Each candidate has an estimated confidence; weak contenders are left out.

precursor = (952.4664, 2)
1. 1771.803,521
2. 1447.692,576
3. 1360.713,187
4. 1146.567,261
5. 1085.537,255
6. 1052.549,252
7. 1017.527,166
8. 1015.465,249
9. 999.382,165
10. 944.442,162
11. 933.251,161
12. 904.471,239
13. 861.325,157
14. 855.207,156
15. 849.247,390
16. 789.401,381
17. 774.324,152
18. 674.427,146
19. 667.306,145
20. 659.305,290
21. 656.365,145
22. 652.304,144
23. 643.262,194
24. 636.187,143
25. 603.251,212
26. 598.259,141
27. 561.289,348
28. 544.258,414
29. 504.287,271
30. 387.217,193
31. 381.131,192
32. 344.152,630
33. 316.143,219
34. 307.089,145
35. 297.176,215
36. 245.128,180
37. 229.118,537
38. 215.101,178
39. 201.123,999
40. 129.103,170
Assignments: a2 201.123 | int DV 215.101 | b2 229.118 | a3 316.143 | b3 344.152 | y4 504.287 | b5 544.258 | y5 561.289 | y6-18 656.365 | b6 659.305 | y7 789.401 | y9 1017.527 | y10 1146.567 | y12 1360.713 | y13 1447.692 | y16-17 1771.803
Top candidate: DIDLSDVELDDLGKDEL (99%)
Formula: C80H130N18O35; Calculated mass: 1902.8946 Da; Mass error: +12.4 ppm; Intensity explained: 57%; Bond coverage: 10 of 16; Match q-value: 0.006; Protein: Protein disulfide-isomerase A6 (PDIA6, Q15084)

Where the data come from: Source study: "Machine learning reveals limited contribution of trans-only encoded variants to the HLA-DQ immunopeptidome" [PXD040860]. Source species: Homo sapiens. Conditions of this sample: run type: fraction series; strain: IHW09063; material: HLA-homozygous B lymphoblastoid cells; medium: RPMI with 15% fetal bovine serum and sodium pyruvate; extract: HLA-DQ-bound peptides (SPVL3 antibody affinity eluate); fraction: RP-HPLC fraction 24. No protease digestion was performed before the peptides were measured. Instrument | TripleTOF 5600.